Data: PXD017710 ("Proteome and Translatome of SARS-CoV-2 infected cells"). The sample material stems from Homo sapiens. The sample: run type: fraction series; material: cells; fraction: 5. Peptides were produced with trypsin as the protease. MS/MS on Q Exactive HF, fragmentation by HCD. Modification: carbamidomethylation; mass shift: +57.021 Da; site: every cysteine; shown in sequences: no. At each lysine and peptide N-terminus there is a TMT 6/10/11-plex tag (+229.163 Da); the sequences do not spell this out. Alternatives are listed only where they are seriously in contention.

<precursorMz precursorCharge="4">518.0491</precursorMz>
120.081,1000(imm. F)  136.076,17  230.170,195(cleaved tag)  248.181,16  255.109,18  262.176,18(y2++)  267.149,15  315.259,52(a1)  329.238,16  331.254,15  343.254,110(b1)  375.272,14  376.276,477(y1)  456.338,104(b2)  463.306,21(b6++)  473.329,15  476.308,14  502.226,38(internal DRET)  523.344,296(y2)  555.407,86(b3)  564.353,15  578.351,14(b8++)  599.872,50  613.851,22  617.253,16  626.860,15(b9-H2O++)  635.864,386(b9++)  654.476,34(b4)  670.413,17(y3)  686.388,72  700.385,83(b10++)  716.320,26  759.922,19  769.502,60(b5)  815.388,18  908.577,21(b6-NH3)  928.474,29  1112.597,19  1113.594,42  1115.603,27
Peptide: LLVVDRETDEFFK (0.99)
PTMs: only the fixed ones; Elemental formula: C90[13C]8H155N19[15N]2O27; Calculated monoisotopic mass: 2068.1610 Da; Backbone bonds with an ion: 11 of 12; Taxon: Homo sapiens